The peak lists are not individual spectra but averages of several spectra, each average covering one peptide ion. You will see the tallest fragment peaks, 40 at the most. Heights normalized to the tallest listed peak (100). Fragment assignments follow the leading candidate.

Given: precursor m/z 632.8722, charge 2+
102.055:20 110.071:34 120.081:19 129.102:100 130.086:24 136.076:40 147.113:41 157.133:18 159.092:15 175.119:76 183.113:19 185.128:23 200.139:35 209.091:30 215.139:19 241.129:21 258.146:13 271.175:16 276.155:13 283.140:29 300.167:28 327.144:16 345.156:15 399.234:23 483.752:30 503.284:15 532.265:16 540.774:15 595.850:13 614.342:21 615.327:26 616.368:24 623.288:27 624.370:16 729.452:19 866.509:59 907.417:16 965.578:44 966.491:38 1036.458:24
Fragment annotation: y1-H2O = 129.102, y7 = 866.509, y8 = 965.578, y1 = 147.113, H immonium = 110.071, b2-NH3 = 283.140, b2 = 300.167, y1-NH3 = 130.086, y5 = 616.368, b3 = 399.234, E immonium = 102.055, y6 = 729.452, y4 = 503.284, y2-H2O = 258.146, y2 = 276.155
Candidate peptides: {"NK[Carbamidomethyl]VHIINLEK": "60%", "[Carbamidomethyl]-NKVHIINLEK": "35%"}
These differ only in where the modification sits.
From protein: Small ribosomal subunit protein uS2 (rpsB, P0A7V0) | Location: 36-45

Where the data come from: Organism of origin: Escherichia coli. The fragmentation method was HCD.